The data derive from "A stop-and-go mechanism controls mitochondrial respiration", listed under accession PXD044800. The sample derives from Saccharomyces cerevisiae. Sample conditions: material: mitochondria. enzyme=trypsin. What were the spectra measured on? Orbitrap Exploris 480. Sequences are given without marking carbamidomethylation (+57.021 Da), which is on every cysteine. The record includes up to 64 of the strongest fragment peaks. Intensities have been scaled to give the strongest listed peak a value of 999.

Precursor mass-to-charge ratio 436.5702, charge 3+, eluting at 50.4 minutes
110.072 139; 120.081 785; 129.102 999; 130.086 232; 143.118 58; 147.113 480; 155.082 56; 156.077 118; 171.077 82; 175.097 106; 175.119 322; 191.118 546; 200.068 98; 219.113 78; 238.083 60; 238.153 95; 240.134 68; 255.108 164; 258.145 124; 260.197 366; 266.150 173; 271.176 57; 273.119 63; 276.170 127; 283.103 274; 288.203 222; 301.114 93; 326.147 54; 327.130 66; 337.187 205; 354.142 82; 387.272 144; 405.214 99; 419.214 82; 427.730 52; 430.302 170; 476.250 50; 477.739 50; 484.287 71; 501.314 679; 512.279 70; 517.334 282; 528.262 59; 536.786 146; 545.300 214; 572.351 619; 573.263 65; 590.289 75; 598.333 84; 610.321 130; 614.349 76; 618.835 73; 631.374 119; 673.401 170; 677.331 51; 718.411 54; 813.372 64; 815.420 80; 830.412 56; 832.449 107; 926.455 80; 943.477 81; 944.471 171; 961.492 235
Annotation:
- 147.11: y1 +K
- 260.20: y2 +I
- 430.30: y4 +GI
- 517.33: y5 +S
- 631.37: y6 +N
- 718.41: y7 +S
- 832.45: y8 +N
- 961.49: y9 +E
- 545.30: y10++ +K
- 618.84: y11++ +F
- 219.11: b2 +AF
- 476.25: b4 +KE
- 590.29: b5 +N
- 677.33: b6 +S
- 129.10: y1-H2O
- 130.09: y1-NH3
- 614.35: y6-NH3
- 815.42: y8-NH3
- 943.48: y9-H2O
- 944.47: y9-NH3
- 536.79: y10-NH3++
- 610.32: y11-NH3++
- 573.26: b5-NH3
- 191.12: a2
- 240.13: int KE-H2O
- 258.15: int KE
- 276.17: int FK
- 405.21: int FKE
- 120.08: imm(F)
Assignment: AFKENSNSGIIK
P(correct): 0.99
PTMs: none
Mass error: +0.5 ppm
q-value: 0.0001
From protein: Altered inheritance rate of mitochondria protein 25 (AIM25, P47140)
Taxon: Saccharomyces cerevisiae
Order not fixed by the main ion series: G9-I10